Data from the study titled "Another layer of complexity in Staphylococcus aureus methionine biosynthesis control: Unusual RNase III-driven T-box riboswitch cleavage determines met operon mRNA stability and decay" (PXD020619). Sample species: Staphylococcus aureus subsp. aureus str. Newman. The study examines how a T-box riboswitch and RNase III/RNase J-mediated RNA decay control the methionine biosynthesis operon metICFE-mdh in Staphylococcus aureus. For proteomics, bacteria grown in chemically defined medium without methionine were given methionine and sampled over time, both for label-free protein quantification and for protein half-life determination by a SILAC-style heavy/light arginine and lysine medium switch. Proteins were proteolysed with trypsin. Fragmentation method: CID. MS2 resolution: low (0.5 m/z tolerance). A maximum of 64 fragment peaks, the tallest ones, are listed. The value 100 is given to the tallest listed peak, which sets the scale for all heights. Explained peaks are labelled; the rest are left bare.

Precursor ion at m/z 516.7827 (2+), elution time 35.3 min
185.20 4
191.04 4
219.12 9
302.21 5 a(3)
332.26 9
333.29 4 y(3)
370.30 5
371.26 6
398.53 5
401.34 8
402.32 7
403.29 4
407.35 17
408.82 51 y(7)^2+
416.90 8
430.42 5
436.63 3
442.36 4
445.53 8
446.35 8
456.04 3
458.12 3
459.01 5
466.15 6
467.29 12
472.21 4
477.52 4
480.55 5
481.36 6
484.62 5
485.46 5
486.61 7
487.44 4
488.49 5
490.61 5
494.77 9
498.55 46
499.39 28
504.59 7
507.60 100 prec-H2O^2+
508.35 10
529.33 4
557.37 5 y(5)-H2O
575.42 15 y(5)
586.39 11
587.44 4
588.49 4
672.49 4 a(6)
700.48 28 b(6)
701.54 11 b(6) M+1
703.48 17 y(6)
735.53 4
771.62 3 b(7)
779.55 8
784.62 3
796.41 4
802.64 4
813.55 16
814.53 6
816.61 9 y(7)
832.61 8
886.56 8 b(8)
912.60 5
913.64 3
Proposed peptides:
1. TDIKEIADK	0.99
Modifications: none
Chemical formula: C44H77N11O17
Calculated monoisotopic mass: 1031.5499 Da
Precursor mass error: +0.9 ppm
Explained intensity: 41%
Neutral mass: 1031.551 Da
Residues the ladder does not order: T1-D2, E5-I6